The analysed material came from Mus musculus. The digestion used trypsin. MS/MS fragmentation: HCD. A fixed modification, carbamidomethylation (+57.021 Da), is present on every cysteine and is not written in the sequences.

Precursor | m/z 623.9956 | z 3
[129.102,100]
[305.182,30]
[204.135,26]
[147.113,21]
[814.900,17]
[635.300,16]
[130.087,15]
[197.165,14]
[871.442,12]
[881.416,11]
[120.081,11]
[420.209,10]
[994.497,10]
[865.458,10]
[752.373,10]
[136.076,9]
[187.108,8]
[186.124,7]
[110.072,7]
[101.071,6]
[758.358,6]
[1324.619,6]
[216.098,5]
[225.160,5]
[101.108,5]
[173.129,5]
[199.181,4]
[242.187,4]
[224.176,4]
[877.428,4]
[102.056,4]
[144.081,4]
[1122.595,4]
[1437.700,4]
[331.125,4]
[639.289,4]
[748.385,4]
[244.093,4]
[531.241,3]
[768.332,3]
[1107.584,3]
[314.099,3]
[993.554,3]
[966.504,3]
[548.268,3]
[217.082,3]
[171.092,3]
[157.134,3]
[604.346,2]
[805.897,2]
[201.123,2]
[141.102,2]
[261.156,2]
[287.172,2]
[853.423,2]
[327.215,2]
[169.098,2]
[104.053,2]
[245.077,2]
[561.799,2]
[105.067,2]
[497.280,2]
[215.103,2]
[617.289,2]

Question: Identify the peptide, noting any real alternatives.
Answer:
1. KLIGRYFDEISQDTGK 99%

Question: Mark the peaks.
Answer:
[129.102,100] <y1-H2O>
[305.182,30] <y3>
[204.135,26] <y2>
[147.113,21] <y1>
[814.900,17] <y14++>
[635.300,16] <y6>
[130.087,15] <y1-NH3>
[197.165,14] <none>
[871.442,12] <y15++>
[881.416,11] <none>
[120.081,11] <immonium F>
[420.209,10] <y4>
[994.497,10] <none>
[865.458,10] <none>
[752.373,10] <none>
[136.076,9] <immonium Y>
[187.108,8] <y2-NH3>
[186.124,7] <y2-H2O>
[110.072,7] <none>
[101.071,6] <immonium Q>
[758.358,6] <y13++>
[1324.619,6] <none>
[216.098,5] <internal-SQ>
[225.160,5] <b2-NH3>
[101.108,5] <a1>
[173.129,5] <internal-IS-CO>
[199.181,4] <none>
[242.187,4] <b2>
[224.176,4] <b2-H2O>
[877.428,4] <y8>
[102.056,4] <immonium E>
[144.081,4] <none>
[1122.595,4] <b9>
[1437.700,4] <none>
[331.125,4] <internal-SQD>
[639.289,4] <none>
[748.385,4] <y7>
[244.093,4] <internal-QD>
[531.241,3] <y5-NH3>
[768.332,3] <none>
[1107.584,3] <none>
[314.099,3] <none>
[993.554,3] <b8>
[966.504,3] <none>
[548.268,3] <y5>
[217.082,3] <internal-DT>
[171.092,3] <none>
[157.134,3] <none>
[604.346,2] <none>
[805.897,2] <y14-H2O++>
[201.123,2] <internal-IS>
[141.102,2] <none>
[261.156,2] <none>
[287.172,2] <y3-H2O>
[853.423,2] <none>
[327.215,2] <internal-IGR>
[169.098,2] <none>
[104.053,2] <none>
[245.077,2] <internal-DE>
[561.799,2] <b9++>
[105.067,2] <none>
[497.280,2] <b8++>
[215.103,2] <none>
[617.289,2] <y6-H2O>